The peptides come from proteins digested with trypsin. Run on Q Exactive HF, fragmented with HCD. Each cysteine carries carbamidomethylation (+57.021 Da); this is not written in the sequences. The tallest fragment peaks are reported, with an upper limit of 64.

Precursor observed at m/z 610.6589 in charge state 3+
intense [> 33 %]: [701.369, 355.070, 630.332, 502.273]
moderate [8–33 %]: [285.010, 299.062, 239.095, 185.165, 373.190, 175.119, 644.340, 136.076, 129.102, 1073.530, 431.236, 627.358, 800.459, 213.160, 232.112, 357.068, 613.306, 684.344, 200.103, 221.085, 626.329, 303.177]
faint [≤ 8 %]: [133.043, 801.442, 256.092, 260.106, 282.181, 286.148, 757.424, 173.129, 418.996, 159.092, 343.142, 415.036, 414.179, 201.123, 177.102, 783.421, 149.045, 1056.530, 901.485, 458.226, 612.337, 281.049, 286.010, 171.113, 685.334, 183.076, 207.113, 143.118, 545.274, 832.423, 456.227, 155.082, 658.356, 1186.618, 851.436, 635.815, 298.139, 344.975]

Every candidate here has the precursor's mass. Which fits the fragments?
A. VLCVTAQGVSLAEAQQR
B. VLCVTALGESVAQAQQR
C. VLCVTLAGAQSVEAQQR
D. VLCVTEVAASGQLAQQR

The answer is B.

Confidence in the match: confident, 99%
Assigned peaks:
  701.369 y6
  630.332 y5
  502.273 y4
  185.165 a2
  373.190 b3
  175.119 y1
  644.340 b6
  1073.530 y10
  431.236 y3
  213.160 b2
  232.112 CV-CO internal
  613.306 y5-NH3
  684.344 y6-NH3
  200.103 AQ internal
  626.329 b6-H2O
  303.177 y2
  133.043 imm(C(cam))
  260.106 CV internal
  286.148 y2-NH3
  757.424 b7
  173.129 VT-CO internal
  201.123 VT internal
  171.113 LG internal
  143.118 LG-CO internal
  1186.618 y11